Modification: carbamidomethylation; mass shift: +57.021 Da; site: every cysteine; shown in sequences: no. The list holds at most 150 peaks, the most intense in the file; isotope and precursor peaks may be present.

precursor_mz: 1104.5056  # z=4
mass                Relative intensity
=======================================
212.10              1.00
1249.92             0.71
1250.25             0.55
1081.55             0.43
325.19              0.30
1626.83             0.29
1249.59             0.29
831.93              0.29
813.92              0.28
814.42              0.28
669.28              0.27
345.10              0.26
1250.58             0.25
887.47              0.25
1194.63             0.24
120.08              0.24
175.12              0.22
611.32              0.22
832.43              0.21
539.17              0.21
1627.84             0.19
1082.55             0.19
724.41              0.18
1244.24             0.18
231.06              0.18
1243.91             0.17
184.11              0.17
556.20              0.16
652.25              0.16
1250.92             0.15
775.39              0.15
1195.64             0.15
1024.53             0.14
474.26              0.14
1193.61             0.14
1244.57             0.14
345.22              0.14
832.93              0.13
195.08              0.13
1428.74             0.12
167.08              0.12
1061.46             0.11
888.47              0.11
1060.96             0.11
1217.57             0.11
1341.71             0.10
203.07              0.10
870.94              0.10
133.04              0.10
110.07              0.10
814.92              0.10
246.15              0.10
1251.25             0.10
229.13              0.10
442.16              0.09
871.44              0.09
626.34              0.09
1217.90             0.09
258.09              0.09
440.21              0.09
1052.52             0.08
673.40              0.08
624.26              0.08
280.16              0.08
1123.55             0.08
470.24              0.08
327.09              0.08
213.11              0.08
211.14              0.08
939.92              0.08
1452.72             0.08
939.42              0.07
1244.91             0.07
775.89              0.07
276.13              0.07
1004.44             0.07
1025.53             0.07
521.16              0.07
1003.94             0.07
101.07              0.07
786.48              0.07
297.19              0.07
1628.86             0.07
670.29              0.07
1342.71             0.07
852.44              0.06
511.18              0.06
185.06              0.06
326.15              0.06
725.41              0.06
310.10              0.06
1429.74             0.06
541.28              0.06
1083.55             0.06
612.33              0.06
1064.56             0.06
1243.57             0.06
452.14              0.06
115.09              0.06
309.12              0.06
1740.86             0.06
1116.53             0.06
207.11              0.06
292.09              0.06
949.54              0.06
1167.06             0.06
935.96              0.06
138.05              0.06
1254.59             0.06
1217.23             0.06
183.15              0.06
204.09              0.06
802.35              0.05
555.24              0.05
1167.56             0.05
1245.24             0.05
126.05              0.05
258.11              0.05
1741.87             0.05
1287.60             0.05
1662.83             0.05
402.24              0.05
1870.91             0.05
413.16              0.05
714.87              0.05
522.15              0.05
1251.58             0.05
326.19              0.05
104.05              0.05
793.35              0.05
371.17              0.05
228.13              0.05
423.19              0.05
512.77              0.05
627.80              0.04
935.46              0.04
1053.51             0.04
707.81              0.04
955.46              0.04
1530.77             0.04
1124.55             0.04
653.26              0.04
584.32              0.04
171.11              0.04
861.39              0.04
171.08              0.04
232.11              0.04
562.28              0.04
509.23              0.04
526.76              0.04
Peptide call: DDNPNLPPFQRPEAEAMCTSFQENPTSFLGHYLHEVAR (near certain, 99%)
Modified residues: only the fixed ones; Formula: C193H284N54O62S2; Monoisotopic mass: 4414.0172 Da; Mass error: -5.4 ppm; Protein: Albumin (Alb, P02770); Location: 131-168; Observed mass: 4413.993 Da
Annotation: y1 at 175.12, y2 at 246.15, y3 at 345.22, y4 at 474.26, y5 at 611.32, y6 at 724.41, y7 at 887.47, y8 at 1024.53, y8^2 at 512.77, y9 at 1081.55, y9^2 at 541.28, y10 at 1194.63, y11 at 1341.71, y12 at 1428.74, y12^2 at 714.87, y14 at 1626.83, y14^2 at 813.92, y15 at 1740.86, y15^2 at 870.94, y16^2 at 935.46, y19^2 at 1116.53, y20^2 at 1167.06, y31^3 at 1217.23, y32^3 at 1249.59, b2 at 231.06, b3 at 345.10, b4 at 442.16, b5 at 556.20, b6 at 669.28, y2-NH3 at 229.13, b3-H2O at 327.09, b5-NH3 at 539.17, b6-NH3 at 652.25, a2 at 203.07, LG internal at 171.11, LP-CO internal at 183.15, NP-CO internal at 184.11, LP internal at 211.14, NP internal at 212.10, NL internal at 228.13, QE internal at 258.11, FQ internal at 276.13, PNL internal at 325.19, NPN internal at 326.15, PPFQ internal at 470.24, PPFQR internal at 626.34, imm Q at 101.07, imm M at 104.05, imm H at 110.07, imm F at 120.08, imm C(cam) at 133.04, NP internal 13C at 213.11, PNL internal 13C at 326.19, y5 13C at 612.33, b6-NH3 13C at 653.26, b6 13C at 670.29, y6 13C at 725.41, y14^2 13C at 814.42, y14^2 13C2 at 814.92, y15^2 13C at 871.44, y7 13C at 888.47, y16^2 13C at 935.96, y8 13C at 1025.53, y9 13C at 1082.55, y9 13C2 at 1083.55, y20^2 13C at 1167.56, y10 13C at 1195.64, y31^3 13C at 1217.57, y31^3 13C2 at 1217.90, y32^3 13C at 1249.92, y32^3 13C2 at 1250.25, y32^3 13C3 at 1250.58, y11 13C at 1342.71, y12 13C at 1429.74, y14 13C at 1627.84, y14 13C2 at 1628.86, y15 13C at 1741.87

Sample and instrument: The sample under study is from Rattus norvegicus. Experimental condition: method: nanoLC-MS/MS, data-dependent acquisition, label-free. Digestion enzyme: trypsin.